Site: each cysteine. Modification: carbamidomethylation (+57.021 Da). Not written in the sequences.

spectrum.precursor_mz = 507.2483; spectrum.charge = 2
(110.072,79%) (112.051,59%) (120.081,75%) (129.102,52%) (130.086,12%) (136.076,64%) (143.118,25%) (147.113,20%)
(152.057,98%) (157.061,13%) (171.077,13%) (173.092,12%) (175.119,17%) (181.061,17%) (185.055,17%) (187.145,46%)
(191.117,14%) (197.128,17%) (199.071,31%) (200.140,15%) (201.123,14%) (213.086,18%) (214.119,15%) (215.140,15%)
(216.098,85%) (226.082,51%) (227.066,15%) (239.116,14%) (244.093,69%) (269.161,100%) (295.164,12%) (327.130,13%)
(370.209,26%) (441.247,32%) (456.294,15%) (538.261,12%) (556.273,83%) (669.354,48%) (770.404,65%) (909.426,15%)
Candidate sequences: {"NETLDATHL": "99%"}
Elemental formula: C42H68N12O17
Precursor error: -0.5 ppm
Share of listed intensity explained: 55%
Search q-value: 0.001
Source protein: Phenylalanine--tRNA ligase alpha subunit (Farsa, Q8C0C7)
Protein positions: 359-367
Protein's organism: Mus musculus
Measured neutral mass: 1012.482 Da
Specificity: one end was not made by the enzyme
Order taken from the database: N1-E2, H8-L9
Explained peaks:
m/z 110.072: imm H
m/z 173.092: internal AT
m/z 187.145: internal TL-CO
m/z 197.128: internal TL-H2O
m/z 215.140: internal TL
m/z 216.098: a(2)+
m/z 226.082: b(2)-H2O+
m/z 227.066: b(2)-NH3+
m/z 239.116: internal TH
m/z 244.093: b(2)+
m/z 269.161: y(2)+
m/z 327.130: b(3)-H2O+
m/z 370.209: y(3)+
m/z 441.247: y(4)+
m/z 538.261: y(5)-H2O+
m/z 556.273: y(5)+
m/z 669.354: y(6)+
m/z 770.404: y(7)+

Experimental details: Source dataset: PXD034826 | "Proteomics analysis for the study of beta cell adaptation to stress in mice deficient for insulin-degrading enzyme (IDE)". Material from Mus musculus was analysed. Recorded for this sample: strain: NOD; material: pancreatic islets. The protease used was trypsin. MS used: timsTOF. Processing: isotope clusters collapsed and converted to charge 1; other peaks left as measured.